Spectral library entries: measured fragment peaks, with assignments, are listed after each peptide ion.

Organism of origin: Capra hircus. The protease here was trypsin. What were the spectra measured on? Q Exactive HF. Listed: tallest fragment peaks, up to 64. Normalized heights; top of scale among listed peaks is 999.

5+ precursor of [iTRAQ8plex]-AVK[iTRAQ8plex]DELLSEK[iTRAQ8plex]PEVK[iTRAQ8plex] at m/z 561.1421
102.0549	192	immonium E
110.0713	96	?
136.0759	86	?
139.0864	94	?
141.0916	144	?
141.1038	39	?
143.1072	66	?
145.1005	180	?
147.1093	202	?
149.1165	98	?
153.1077	215	?
159.1026	48	?
163.1115	56	?
199.1081	153	internal-PE-CO
201.1819	302	?
203.1838	236	?
205.1905	149	?
217.0820	55	internal-SE
219.1924	252	?
221.1944	196	?
223.2009	120	?
227.1027	213	internal-PE
245.0775	73	internal-DE
305.2081	233	cleaved tag
323.2206	42	?
326.1727	39	?
341.5510	39	?
362.2303	63	?
376.2456	390	b1
388.2835	93	?
388.7434	168	y4^2
451.3139	404	y1
453.8120	38	?
454.3087	226	b3^2
461.3002	102	?
475.3143	129	b2
508.3349	69	?
511.3228	75	?
511.8224	599	b4^2
532.3391	41	?
548.3291	60	internal-K[iTRAQ8plex]D
550.3829	225	y2
575.8441	110	?
576.3435	999	b5^2
601.3602	61	?
604.8917	60	y5^2
607.4041	44	?
618.8891	114	?
619.3713	85	?
632.3841	53	?
632.8855	360	b6^2
649.3781	99	internal-SEK[iTRAQ8plex]
676.0746	51	b10^3
677.3710	48	internal-K[iTRAQ8plex]DE
679.4278	95	y3
689.4270	84	b7^2
712.9274	140	y7^2
718.4373	94	?
723.9420	43	b8-H2O^2
762.4631	43	internal-LSEK[iTRAQ8plex]
769.4719	64	y8^2
776.4774	273	y4
847.4814	93	?
1120.6497	58	?
Conf.: 0.99

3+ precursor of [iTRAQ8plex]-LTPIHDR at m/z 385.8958
110.0713	546	immonium H
112.0869	39	immonium R-NH3
139.0866	50	?
141.0918	118	?
141.1034	23	?
143.1076	45	?
145.1004	110	?
147.1091	161	?
149.1165	49	?
152.1071	44	?
153.1078	999	?
158.0924	52	y1-NH3
159.1042	32	?
163.1113	30	?
166.0611	38	?
171.1127	24	?
175.1190	640	y1
183.1493	210	internal-PI-CO
190.1523	20	?
201.1826	39	?
203.1838	39	?
211.1439	22	internal-PI
214.1062	138	y3^2
219.1928	21	?
221.1940	25	?
234.1233	22	?
237.1720	39	?
251.1477	61	?
253.0933	184	internal-HD
270.1199	51	?
270.6484	27	y4^2
271.1028	29	?
273.1192	43	y2-NH3
279.1455	34	?
285.6978	70	?
290.1463	146	y2
304.2254	108	?
305.2085	202	?
319.1743	65	y5^2
322.2339	24	?
348.2017	30	internal-PIH
349.1617	40	?
366.1769	21	internal-IHD
367.1730	59	?
375.1415	32	?
390.2974	105	?
392.1662	26	?
410.1784	182	y3-NH3
417.2916	25	?
418.2929	567	b1
427.2051	532	y3
463.2285	28	internal-PIHD
475.3131	101	?
480.2572	22	?
491.3458	21	a2
501.3302	212	b2-H2O
519.3407	108	b2
523.2628	35	y4-NH3
540.2892	278	y4
550.2761	24	?
620.3157	52	y5-NH3
637.3423	393	y5
694.3621	22	?
738.3900	27	y6
Conf.: 0.99